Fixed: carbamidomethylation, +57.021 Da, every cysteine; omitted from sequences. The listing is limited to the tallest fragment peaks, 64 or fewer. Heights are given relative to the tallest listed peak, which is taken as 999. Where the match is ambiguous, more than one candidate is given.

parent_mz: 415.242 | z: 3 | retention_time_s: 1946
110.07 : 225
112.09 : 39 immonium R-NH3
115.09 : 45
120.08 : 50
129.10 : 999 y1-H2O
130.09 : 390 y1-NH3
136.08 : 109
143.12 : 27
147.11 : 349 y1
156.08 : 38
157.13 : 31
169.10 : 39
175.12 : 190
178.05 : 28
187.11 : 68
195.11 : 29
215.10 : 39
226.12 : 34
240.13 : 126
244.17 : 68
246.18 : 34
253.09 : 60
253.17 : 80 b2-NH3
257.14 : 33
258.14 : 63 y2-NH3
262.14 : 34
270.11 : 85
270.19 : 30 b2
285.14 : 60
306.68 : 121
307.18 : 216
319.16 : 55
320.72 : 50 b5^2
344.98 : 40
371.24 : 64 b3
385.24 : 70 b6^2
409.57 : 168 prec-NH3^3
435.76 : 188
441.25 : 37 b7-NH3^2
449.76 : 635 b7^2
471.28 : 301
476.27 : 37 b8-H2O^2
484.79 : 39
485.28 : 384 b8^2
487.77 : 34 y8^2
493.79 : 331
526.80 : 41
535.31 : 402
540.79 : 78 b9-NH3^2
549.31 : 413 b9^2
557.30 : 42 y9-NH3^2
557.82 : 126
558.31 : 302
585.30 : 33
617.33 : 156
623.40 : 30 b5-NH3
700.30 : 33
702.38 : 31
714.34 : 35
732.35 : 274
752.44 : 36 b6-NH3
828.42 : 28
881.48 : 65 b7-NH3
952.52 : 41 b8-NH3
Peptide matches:
- IRTLREEAQK (0.99)
Calculated monoisotopic mass: 1242.7044 Da
Explained intensity: 50%
Bonds covered: 7 of 9
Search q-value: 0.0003
Order taken from the database: I1-R2, L4-R5

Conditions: For digestion, trypsin was used. Setup: Orbitrap Exploris 480, HCD.